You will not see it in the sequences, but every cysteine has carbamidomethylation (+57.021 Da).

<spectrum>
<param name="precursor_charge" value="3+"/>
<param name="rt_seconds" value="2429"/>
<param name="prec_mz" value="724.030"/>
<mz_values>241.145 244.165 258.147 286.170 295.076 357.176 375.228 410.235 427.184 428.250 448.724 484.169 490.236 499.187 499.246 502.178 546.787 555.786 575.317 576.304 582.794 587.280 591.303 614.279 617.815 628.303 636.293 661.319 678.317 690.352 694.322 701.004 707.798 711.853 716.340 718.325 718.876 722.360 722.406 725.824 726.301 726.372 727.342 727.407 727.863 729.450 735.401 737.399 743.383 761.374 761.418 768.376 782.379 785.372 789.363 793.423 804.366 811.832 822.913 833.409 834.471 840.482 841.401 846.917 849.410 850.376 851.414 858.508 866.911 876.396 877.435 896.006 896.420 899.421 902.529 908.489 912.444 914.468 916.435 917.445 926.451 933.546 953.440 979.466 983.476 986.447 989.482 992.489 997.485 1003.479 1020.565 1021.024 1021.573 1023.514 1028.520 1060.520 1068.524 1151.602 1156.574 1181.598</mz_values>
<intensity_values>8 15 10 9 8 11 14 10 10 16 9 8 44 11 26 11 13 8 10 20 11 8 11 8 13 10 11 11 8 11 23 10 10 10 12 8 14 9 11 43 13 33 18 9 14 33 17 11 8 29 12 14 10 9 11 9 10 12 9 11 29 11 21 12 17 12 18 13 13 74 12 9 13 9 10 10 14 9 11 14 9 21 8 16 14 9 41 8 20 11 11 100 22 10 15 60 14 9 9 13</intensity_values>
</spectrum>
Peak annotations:
ion	m/z
y7	876.40
y9	1060.52
b8-18^2	490.24
y8	989.48
y6	761.37
b8^2	499.25
b8	997.49
b8-18	979.47
y17^2	1028.52
b6	768.38
b10	1181.60
b7	896.42
b9-18^2	546.79
b10^2	591.30
b10-17^2	582.79
y10-17	1156.57
b7^2	448.72
b13^2	785.37
b9^2	555.79
Top hit: NQFHQIQTLAIDCNQALR
Confidence in the match: high, 99%
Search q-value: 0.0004
Taxon: Arabidopsis thaliana
Residues whose order the peaks leave open: Q2-I6, N14-R18

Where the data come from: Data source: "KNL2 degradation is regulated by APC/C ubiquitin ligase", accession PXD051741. Taxonomy: Arabidopsis thaliana. Sample details: extract: IgG bead affinity purification, in-gel tryptic digest. The proteins were cleaved with trypsin. Source instrument: maXis.